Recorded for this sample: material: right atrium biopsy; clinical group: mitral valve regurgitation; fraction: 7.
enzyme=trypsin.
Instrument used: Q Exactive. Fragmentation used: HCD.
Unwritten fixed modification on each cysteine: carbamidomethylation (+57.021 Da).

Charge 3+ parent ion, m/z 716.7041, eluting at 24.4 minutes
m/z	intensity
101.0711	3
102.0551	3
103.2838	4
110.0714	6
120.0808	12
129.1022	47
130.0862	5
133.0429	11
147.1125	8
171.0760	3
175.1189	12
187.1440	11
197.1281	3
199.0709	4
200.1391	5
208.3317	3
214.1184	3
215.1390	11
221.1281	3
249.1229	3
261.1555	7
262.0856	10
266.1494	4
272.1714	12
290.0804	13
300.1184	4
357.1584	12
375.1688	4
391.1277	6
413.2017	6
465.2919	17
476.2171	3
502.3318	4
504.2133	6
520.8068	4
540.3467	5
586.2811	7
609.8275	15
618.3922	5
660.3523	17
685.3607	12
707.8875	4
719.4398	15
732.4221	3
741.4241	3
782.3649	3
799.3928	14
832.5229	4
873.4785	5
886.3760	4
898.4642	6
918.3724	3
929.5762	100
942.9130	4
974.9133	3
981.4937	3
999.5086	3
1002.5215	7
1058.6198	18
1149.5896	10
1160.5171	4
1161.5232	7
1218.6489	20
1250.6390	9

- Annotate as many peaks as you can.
  147.1125 is y1 +K; 261.1555 is y2 +N; 502.3318 is y4 +KI; 873.4785 is y7 +DQQ; 1002.5215 is y8 +E; 1149.5896 is y9 +F; 1250.6390 is y10 +T; 200.1391 is b2 +KA; 586.2811 is b6; 799.3928 is b8 +VN; 898.4642 is b9 +V; 999.5086 is b10 +T; 129.1022 is y1-H2O; 130.0862 is y1-NH3; 741.4241 is y6-NH3; 782.3649 is b8-NH3; 981.4937 is b10-H2O; 214.1184 is int AAA; 101.0711 is immonium Q; 102.0551 is immonium E; 120.0808 is immonium F

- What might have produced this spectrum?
  KAAAEDVNVTFEDQQKINK 99%

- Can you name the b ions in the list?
  b2, b6, b8, b9 and b10.